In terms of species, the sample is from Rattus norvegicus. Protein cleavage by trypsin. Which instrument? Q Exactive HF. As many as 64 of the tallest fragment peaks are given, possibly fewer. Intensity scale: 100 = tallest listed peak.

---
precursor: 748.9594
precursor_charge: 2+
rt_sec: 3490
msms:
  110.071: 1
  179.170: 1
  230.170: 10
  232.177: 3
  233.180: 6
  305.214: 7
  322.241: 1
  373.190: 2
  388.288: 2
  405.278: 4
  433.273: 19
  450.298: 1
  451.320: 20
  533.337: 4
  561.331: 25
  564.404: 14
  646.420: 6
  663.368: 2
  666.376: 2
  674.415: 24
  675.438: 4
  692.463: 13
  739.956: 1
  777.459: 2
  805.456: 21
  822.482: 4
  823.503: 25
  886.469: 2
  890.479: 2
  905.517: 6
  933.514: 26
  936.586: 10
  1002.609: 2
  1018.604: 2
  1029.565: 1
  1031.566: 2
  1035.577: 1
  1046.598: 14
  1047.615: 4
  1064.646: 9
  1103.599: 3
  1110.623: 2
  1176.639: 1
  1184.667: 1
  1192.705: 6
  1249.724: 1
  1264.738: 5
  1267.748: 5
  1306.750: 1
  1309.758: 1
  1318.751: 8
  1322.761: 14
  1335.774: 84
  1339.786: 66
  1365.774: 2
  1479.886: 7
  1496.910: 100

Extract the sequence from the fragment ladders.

The uncharged mass of the precursor at m/z 748.9594 (2+) is 1495.904 Da.

y ions, from the C-terminus, starting at water plus a proton (19.018):
y1 451.320: +432.302 = K(+304.21)
y2 564.404: +113.084 = L/I
y3 692.463: +128.059 = Q
y4 823.503: +131.040 = M
y5 936.586: +113.083 = L/I
y6 1064.646: +128.060 = Q
Step from the last y ion to MH+: 432.27 = Q with the terminal +304.21

The b ions, taken from the N-terminus, build up from a proton (1.007):
b1 433.273: +432.266 = Q with the terminal +304.21
b2 561.331: +128.058 = Q
b3 674.415: +113.084 = L/I
b4 805.456: +131.041 = M
b5 933.514: +128.058 = Q
b6 1046.598: +113.084 = L/I
Beyond the last b ion, up to the whole peptide (MH+, less water): 432.30 = K(+304.21)

Peptide: (tmtpro)-QQIMQLK(tmtpro) | calculated mass: 1495.904 Da. These steps cannot tell L from I.

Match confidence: almost certain, 99%
Interpreted peaks:
- whole tag, 305.214
- internal QIM, 373.190
- a1, 405.278
- b1, 433.273
- y1, 451.320
- a2, 533.337
- b2, 561.331
- y2, 564.404
- a3, 646.420
- b3, 674.415
- y3-NH3, 675.438
- y3, 692.463
- precursor-H2O++, 739.956
- a4, 777.459
- b4, 805.456
- y4, 823.503
- a5, 905.517
- b5, 933.514
- y5, 936.586
- a6, 1018.604
- b6-NH3, 1029.565
- b6, 1046.598
- y6-NH3, 1047.615
- y6, 1064.646
- precursor, 1496.910